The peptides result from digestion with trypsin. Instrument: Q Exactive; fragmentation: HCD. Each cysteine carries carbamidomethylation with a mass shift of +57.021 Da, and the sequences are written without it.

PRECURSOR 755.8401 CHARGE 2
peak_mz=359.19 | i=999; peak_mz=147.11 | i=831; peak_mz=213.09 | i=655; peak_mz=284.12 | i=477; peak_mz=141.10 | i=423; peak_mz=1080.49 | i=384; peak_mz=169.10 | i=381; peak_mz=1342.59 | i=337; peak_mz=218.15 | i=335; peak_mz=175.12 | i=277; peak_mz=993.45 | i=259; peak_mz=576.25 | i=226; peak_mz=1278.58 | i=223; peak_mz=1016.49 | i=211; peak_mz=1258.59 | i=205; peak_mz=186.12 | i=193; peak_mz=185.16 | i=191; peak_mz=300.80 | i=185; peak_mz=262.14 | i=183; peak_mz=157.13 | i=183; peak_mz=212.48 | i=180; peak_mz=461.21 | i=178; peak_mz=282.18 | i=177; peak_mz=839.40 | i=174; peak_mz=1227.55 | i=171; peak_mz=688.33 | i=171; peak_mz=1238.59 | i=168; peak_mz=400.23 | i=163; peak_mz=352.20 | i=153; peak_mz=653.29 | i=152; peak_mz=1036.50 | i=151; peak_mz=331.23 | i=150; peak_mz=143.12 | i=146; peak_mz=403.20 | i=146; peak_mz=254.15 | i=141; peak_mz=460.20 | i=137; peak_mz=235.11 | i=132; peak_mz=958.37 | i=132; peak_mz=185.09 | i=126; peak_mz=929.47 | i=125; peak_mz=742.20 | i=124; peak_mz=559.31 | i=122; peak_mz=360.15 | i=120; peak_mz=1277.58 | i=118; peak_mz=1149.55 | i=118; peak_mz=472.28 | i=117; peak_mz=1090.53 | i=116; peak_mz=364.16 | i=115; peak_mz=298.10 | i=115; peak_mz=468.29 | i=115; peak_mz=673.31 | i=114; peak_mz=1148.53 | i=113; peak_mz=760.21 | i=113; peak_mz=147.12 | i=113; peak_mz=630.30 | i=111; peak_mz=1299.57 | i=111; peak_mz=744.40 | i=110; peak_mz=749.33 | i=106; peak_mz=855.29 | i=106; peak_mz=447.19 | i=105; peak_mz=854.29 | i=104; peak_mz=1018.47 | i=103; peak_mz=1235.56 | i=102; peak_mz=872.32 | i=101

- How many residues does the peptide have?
  It has 14 residues.

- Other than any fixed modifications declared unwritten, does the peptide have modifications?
  Yes, the peptide carries oxidation on M8.

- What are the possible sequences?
  APDFSSAM[Oxidation]ESLPDK 99%

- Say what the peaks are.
    359.19 y3+
  147.11 y1+
  284.12 b3+
  141.10 a2+
  1080.49 y10+
  169.10 b2+
  1342.59 y12+
  993.45 y9+
  1278.58 y12-CH4SO+
  1016.49 y10-CH4SO+
  262.14 y2+
  1227.55 y11+
  559.31 y5+
  360.15 internal-PDF
  472.28 y4+
  447.19 internal-PDFS

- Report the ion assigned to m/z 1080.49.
  Assignment for m/z 1080.49: y10+, i.e. the last 10 residues (SSAMESLPDK), charge 1+.

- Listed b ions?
  b2 and b3.

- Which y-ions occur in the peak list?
  y1, y2, y3, y4, y5, y9, y10, y11 and y12.

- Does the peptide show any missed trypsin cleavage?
  Count: 0.